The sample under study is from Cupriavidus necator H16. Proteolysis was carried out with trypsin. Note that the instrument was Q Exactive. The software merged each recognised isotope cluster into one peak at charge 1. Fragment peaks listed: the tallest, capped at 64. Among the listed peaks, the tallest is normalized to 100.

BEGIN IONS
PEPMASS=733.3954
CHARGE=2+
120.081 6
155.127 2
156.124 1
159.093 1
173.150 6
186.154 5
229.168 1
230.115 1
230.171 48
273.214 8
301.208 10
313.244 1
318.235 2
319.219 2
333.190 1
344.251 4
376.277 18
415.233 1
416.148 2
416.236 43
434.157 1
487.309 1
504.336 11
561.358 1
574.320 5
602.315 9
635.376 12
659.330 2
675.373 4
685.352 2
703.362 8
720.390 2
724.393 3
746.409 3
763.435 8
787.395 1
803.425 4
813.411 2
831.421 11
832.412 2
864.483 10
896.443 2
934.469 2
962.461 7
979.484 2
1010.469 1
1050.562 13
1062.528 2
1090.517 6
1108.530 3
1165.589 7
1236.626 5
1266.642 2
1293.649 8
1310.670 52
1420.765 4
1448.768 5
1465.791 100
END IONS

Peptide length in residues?
Peptide length = 8 residues.

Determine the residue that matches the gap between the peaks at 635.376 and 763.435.
The separation is 128.059, consistent with glutamine (Q) at residue mass 128.059.

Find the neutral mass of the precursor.
Result 1464.776 Da; calc: (m/z − 1.00728) × 2.

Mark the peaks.
imm. W	159.093
int(TQ)	230.115
cleaved tag	230.171
a1+	273.214
b1+	301.208
y1+	376.277
b2+	416.236
y2-NH3+	487.309
y2+	504.336
a3+	574.320
b3+	602.315
y3+	635.376
b4-H2O+	685.352
b4+	703.362
p-H2O++	724.393
y4-NH3+	746.409
y4+	763.435
a5+	803.425
b5-H2O+	813.411
b5+	831.421
y5+	864.483
a6+	934.469
b6+	962.461
y6+	1050.562
a7+	1062.528
b7+	1090.517
y7+	1165.589
p+	1465.791

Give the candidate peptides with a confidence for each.
(tmt)-ADWTQMQK(tmt) 99%